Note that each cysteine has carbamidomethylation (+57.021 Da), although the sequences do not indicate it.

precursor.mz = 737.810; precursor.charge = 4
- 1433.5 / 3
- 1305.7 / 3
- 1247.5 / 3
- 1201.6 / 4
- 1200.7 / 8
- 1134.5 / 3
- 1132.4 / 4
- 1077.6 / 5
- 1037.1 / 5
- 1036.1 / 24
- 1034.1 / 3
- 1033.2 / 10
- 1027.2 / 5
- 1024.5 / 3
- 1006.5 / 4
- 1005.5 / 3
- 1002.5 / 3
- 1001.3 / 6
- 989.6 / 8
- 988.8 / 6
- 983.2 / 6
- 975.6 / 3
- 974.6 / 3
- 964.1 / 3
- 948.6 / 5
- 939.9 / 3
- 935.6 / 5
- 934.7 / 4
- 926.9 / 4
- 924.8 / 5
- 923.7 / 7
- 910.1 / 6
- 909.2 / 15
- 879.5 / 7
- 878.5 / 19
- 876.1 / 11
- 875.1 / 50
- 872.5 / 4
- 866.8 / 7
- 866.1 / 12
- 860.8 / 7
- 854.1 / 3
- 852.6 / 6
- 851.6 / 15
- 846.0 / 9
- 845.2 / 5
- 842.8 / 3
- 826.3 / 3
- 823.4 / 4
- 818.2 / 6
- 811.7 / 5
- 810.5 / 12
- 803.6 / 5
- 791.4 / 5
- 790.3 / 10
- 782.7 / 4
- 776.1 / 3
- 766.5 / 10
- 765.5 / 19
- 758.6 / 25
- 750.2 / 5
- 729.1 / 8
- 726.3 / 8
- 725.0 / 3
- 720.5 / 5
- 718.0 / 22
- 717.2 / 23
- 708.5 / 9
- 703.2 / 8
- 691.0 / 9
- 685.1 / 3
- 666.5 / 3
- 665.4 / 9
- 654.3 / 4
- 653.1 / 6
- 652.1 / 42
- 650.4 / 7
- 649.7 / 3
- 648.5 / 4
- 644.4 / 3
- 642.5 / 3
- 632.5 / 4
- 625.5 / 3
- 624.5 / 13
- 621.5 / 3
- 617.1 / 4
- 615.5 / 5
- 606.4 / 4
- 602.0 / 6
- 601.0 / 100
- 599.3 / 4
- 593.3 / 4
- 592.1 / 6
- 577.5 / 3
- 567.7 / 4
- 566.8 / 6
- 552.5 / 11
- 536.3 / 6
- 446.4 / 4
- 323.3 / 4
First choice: KPDDWDDEMDGEWEPPQIDNPEYK
Conf.: 0.99
Modifications: none
Monoisotopic mass: 2947.2130 Da
Intensity explained: 51%
Fragment assignments: {"y4": 536.3, "y9^2+": 552.5, "y10^2+": 601.0, "b10^2+": 624.5, "y5": 650.4, "y11^2+": 665.4, "b12-H2O^2+": 708.5, "b12^2+": 717.2, "y12^2+": 758.6, "y6": 765.5, "y6 M+1": 766.5, "b13^2+": 810.5, "y14^2+": 851.6, "b14-H2O^2+": 866.1, "b7": 872.5, "b14^2+": 875.1, "y7": 878.5, "y7 M+1": 879.5, "y15^2+": 909.2, "y16^2+": 974.6, "b8": 1001.3, "b8 M+1": 1002.5, "y8": 1006.5, "b17^2+": 1036.1, "b9": 1132.4, "y10": 1200.7, "y10 M+1": 1201.6, "b10": 1247.5, "b12": 1433.5}

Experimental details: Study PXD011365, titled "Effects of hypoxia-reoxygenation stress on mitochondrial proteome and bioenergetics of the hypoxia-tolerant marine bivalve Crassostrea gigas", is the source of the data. Source organism: Magallana gigas. Sample details: material: gill mitochondria; extract: phosphoprotein-enriched mitochondrial proteins. Protease used: trypsin. The fragment scans are low resolution (about ±0.5 m/z).